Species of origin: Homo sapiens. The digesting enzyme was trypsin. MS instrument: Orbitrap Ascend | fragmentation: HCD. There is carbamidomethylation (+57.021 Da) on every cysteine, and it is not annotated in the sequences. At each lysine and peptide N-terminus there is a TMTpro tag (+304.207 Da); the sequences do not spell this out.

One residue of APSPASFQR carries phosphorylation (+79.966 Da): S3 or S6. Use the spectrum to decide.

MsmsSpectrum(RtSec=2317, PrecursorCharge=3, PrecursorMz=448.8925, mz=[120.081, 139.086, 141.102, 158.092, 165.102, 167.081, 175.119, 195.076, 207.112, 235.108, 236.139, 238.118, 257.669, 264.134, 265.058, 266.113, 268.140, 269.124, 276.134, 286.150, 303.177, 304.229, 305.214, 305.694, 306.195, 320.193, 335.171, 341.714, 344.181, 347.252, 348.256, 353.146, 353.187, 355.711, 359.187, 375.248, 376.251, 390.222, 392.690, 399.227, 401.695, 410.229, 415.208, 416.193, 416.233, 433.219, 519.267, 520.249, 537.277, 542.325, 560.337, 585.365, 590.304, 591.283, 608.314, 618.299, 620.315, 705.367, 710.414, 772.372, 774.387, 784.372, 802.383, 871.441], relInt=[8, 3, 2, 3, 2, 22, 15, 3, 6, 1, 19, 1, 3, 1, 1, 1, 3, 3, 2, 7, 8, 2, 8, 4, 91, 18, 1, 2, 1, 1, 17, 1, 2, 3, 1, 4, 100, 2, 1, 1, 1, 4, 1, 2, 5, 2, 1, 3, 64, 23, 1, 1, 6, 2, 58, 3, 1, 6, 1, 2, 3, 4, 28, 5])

Compatible with y4 at 537.277, y5 at 608.314 and y6 at 705.367: S3. Not compatible: S6. Site = S3; peptide = APS[Phospho]PASFQR.

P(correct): 0.99
What each peak is:
F immonium: 120.081
y1-NH3: 158.092
y1: 175.119
int(SF-CO): 207.112
int(SF): 235.108
int(PS[Phospho]): 265.058
int(FQ): 276.134
y2-NH3: 286.150
y2: 303.177
whole tag: 305.214
y6-H2O^2+: 344.181
a1: 348.256
y6^2+: 353.187
b1: 376.251
prec-H3PO4^3+: 416.233
y3-NH3: 433.219
y4-H2O: 519.267
y4-NH3: 520.249
y4: 537.277
b3-H3PO4: 542.325
y5-H2O: 590.304
y5-NH3: 591.283
y5: 608.314
y6: 705.367
b5-H3PO4: 710.414
y7-H3PO4: 774.387
y8-H3PO4: 871.441